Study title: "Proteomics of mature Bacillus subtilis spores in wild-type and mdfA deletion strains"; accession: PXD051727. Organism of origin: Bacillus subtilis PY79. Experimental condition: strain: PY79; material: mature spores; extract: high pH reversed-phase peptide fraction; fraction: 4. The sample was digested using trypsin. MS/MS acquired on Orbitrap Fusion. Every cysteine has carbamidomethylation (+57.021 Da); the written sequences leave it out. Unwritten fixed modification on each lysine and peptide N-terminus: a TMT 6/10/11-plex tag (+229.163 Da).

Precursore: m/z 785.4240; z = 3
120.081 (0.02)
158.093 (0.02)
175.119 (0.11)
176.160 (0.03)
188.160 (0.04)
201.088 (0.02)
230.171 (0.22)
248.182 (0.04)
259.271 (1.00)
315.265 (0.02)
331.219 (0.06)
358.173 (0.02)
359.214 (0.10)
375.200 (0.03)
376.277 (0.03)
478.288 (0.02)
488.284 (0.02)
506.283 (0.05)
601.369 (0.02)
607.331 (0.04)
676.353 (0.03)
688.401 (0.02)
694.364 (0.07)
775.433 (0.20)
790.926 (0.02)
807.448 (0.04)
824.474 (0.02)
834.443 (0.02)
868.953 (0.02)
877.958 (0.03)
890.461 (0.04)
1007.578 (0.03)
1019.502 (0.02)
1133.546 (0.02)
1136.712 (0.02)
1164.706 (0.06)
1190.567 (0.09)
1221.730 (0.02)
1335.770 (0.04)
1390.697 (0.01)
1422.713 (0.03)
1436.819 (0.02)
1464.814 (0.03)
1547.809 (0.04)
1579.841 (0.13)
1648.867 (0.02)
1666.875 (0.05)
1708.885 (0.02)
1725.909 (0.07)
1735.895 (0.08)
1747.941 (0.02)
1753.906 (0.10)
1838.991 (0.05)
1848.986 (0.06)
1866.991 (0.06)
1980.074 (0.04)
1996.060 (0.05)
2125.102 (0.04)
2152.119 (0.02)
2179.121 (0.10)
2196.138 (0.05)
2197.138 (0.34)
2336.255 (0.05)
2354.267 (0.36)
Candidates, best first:
1. EFTSLKGNEDSSLLAER | 0.99
Modified residues: only the fixed ones
Precursor mass error: -1.2 ppm
Share of listed intensity explained: 56%
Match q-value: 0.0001
Residues the ladder does not order: A15-E16
Fragment ions: 120.08 -> imm. F | 158.09 -> y1-17 | 175.12 -> y1 | 201.09 -> int. AE | 230.17 -> intact tag | 331.22 -> a1 | 358.17 -> y3-17 | 359.21 -> b1 | 375.20 -> y3 | 478.29 -> a2 | 488.28 -> y4 | 506.28 -> b2 | 601.37 -> y5 | 607.33 -> b3 | 676.35 -> b4-18 | 688.40 -> y6 | 694.36 -> b4 | 775.43 -> y7 | 807.45 -> b5 | 890.46 -> y8 | 1019.50 -> y9 | 1133.55 -> y10 | 1136.71 -> a6 | 1164.71 -> b6 | 1190.57 -> y11 | 1221.73 -> b7 | 1335.77 -> b8 | 1436.82 -> a9 | 1464.81 -> b9 | 1579.84 -> b10 | 1648.87 -> b11-18 | 1666.88 -> b11 | 1725.91 -> a12 | 1735.90 -> b12-18 | 1747.94 -> y14 | 1753.91 -> b12 | 1838.99 -> a13 | 1848.99 -> y15 | 1866.99 -> b13 | 1980.07 -> b14 | 1996.06 -> y16 | 2354.27 -> p